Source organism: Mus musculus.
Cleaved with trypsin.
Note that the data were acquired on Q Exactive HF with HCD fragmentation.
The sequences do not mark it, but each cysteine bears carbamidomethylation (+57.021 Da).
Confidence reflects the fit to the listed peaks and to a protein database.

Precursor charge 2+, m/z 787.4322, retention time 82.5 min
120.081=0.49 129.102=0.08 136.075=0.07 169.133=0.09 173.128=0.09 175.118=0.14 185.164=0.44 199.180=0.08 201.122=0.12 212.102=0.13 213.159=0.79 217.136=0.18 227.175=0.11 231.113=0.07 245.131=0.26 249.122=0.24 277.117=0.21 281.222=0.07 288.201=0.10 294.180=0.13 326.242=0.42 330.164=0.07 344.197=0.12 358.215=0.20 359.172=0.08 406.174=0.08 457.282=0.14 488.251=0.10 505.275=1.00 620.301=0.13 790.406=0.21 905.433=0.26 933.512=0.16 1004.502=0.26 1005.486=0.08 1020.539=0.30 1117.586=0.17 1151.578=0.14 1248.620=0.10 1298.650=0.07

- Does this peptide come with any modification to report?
  Negative.

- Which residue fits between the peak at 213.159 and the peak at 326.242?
  With a residue mass of 113.084, leucine or isoleucine (L/I) matches the gap of 113.083.

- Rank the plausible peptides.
  VLLMLVDGIDPNFK - 99%

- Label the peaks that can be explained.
  y4 505.275; b2 213.159; imm F 120.081; a2 185.164; b3 326.242; y8 905.433; y9 1004.502; internal-LM 245.131; y7 790.406; internal-LLM 358.215; internal-LM-CO 217.136; y10 1117.586; b4 457.282; y5 620.301; internal-PN 212.102; y2 294.180; internal-MLV 344.197; internal-LL 227.175; y11 1248.620; y4-NH3 488.251; internal-PNF 359.172; internal-LL-CO 199.180; y1-H2O 129.102

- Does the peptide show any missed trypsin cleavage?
  There are none.